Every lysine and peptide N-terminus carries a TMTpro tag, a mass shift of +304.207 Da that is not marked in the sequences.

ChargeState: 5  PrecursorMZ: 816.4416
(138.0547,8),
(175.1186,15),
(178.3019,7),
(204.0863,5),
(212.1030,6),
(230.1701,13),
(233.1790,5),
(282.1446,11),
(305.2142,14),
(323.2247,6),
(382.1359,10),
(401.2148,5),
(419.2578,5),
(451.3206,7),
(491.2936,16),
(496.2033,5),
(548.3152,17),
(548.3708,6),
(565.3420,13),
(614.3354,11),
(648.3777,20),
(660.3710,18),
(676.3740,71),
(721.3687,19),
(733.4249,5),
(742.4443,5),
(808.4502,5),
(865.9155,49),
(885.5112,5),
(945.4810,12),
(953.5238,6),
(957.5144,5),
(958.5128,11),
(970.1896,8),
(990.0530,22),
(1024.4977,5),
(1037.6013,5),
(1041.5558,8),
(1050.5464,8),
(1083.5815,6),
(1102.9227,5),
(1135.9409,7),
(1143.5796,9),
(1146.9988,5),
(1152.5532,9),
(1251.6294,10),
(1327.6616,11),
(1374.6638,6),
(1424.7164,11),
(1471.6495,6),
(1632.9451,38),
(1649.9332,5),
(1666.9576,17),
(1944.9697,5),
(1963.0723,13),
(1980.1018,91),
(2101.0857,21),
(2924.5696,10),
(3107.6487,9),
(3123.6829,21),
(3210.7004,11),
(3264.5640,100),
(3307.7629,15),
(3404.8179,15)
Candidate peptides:
1) WGQPPSPTPVPRPPDADPNTPSPKPLEGRPER	90%
Modifications: only the fixed ones
Chemical formula: C170[13C]14H287N47[15N]4O53
Explained intensity: 30%
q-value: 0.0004
Order not fixed by the main ion series: P4-S6, P7-D17, P18-T20, P21-K24, P25-E27, G28-R29, P30-E31
Annotated peaks: 175.1186 y1, 282.1446 int PPS, 305.2142 cleaved tag, 401.2148 y3, 491.2936 b1, 496.2033 int PPDAD, 548.3152 b2, 614.3354 y5, 648.3777 a3, 660.3710 y15^3, 676.3740 b3, 733.4249 y10-NH3^2, 953.5238 y8, 957.5144 b6, 990.0530 y15^2, 1050.5464 b17^2, 1649.9332 y12-NH3, 1666.9576 y12, 3107.6487 b24-H2O

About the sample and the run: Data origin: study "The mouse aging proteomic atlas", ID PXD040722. Sample organism: Mus musculus. The sample: strain: C57BL/6J; genotype: wild type; mixed in run: ages 6, 15, 24 and 30 months. Cleaved with trypsin. The mass spectrometer was Orbitrap Fusion Lumos.